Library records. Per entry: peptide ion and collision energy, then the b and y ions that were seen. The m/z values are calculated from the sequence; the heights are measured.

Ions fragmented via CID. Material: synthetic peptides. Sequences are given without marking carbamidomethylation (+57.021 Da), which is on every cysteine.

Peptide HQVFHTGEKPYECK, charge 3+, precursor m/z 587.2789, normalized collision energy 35
183.100 1% (b3 2+)
256.634 1% (b4 2+)
266.125 19% (b2)
300.128 1% (y4 2+)
307.143 43% (y2)
325.164 6% (b5 2+)
348.655 2% (y5 2+)
365.193 6% (b3)
375.688 11% (b6 2+)
404.198 7% (b7 2+)
412.702 5% (y6 2+)
436.186 4% (y3)
468.720 18% (b8 2+)
477.223 4% (y7 2+)
505.734 9% (y8 2+)
512.262 12% (b4)
532.767 45% (b9 2+)
556.258 51% (y9 2+)
581.294 100% (b10 2+)
599.249 4% (y4)
624.788 9% (y10 2+)
649.320 18% (b5)
662.825 4% (b11 2+)
696.302 52% (y5)
698.322 23% (y11 2+)
727.347 78% (b12 2+)
747.856 98% (y12 2+)
750.368 8% (b6)
807.362 25% (b13 2+)
807.390 25% (b7)
811.885 79% (y13 2+)
824.397 10% (y6)
936.432 8% (b8)
953.440 3% (y7)
1010.461 10% (y8)
1064.527 2% (b9)
1111.509 6% (y9)
1395.636 1% (y11)